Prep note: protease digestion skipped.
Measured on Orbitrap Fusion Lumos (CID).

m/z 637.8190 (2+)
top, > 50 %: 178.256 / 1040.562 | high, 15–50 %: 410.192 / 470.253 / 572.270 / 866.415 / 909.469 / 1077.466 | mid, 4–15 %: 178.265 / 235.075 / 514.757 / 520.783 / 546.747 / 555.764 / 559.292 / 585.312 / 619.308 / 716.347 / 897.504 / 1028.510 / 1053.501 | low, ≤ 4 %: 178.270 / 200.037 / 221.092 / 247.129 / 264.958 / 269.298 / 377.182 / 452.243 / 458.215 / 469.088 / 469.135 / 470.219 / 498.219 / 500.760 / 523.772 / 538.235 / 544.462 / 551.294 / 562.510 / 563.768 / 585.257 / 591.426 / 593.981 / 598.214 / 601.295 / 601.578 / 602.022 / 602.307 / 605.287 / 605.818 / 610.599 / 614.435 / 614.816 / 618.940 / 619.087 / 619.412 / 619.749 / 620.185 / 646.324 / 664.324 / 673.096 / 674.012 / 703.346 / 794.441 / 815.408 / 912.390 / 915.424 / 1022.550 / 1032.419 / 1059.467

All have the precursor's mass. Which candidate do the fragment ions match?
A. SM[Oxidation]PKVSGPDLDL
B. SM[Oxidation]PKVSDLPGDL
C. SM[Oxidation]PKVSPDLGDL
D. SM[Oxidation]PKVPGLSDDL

Result: A, SM[Oxidation]PKVSGPDLDL. b and y ions matched: 14 for A, 11 for B, 11 for C and 10 for D.

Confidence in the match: 99%
Peak identities: 235.075: b(2); 247.129: y(2); 458.215: b(9)^2; 514.757: b(10)^2; 520.783: y(10)^2; 559.292: b(5); 572.270: b(11)^2; 605.818: parent-CH4SO^2; 646.324: b(6); 703.346: b(7); 716.347: y(7); 815.408: y(8); 915.424: b(9); 1022.550: y(10)-H2O; 1028.510: b(10); 1040.562: y(10)